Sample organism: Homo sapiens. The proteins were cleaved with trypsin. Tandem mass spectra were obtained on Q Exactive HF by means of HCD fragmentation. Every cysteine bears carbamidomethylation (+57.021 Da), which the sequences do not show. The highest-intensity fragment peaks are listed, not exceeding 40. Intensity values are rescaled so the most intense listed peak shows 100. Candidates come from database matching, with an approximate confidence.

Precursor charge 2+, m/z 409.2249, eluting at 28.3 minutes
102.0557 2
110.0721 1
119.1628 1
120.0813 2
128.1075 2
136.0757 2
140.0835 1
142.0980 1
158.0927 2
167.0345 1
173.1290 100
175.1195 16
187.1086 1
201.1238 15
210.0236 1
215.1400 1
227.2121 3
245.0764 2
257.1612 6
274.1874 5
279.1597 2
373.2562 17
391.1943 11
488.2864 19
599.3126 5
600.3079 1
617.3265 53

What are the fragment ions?
y(1) at 175.1195, y(2) at 274.1874, y(3) at 373.2562, y(4) at 488.2864, y(5) at 617.3265, b(2) at 201.1238, y(1)-17 at 158.0927, y(2)-17 at 257.1612, y(5)-18 at 599.3126, a(2) at 173.1290, internal ED at 245.0764, imm. E at 102.0557

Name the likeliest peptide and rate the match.
SLEDVVR
Conf.: firm

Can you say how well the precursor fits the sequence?
Since the calculated m/z is 409.2243, the error works out to +1.4 ppm.